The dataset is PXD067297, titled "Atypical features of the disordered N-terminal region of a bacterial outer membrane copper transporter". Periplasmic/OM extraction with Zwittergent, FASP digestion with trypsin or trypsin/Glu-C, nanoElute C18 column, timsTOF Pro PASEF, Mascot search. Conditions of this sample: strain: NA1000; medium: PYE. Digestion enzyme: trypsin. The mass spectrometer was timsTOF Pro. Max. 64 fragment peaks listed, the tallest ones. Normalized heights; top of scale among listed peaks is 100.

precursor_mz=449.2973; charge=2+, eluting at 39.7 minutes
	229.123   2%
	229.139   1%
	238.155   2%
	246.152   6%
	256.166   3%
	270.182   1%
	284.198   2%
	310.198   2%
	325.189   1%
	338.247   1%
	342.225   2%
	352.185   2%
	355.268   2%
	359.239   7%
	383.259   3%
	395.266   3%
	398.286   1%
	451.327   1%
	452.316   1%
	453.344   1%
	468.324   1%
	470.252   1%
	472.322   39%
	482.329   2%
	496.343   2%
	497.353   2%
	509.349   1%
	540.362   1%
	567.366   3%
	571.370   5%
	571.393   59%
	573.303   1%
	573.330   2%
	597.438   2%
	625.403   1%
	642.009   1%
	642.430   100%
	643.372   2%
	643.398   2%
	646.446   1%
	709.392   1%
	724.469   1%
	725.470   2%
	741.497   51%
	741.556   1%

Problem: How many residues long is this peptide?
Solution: 9 residues in total.

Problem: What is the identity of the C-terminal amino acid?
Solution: Arginine, written R.

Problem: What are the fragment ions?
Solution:
- y(2), 246.152
- y(3), 359.239
- y(4), 472.322
- y(5), 571.393
- y(6), 642.430
- y(7), 741.497
- b(3), 256.166
- y(6)-17, 625.403
- y(7)-17, 724.469
- b(3)-18, 238.155
- internal-VVA, 270.182
- internal-AVL, 284.198

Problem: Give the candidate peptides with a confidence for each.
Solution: {"GVVAVLLAR": "almost certain, 99%"}

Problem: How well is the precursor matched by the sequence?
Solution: With a calculated m/z of 449.2976, the error comes to -0.8 ppm.

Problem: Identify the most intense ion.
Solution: At m/z 642.430: y(6), corresponding to the last 6 residues (AVLLAR), charge 1+.

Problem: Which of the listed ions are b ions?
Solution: b3.

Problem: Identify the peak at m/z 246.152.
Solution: Peak m/z 246.152 -> y(2): the last 2 residues (AR), charge 1+.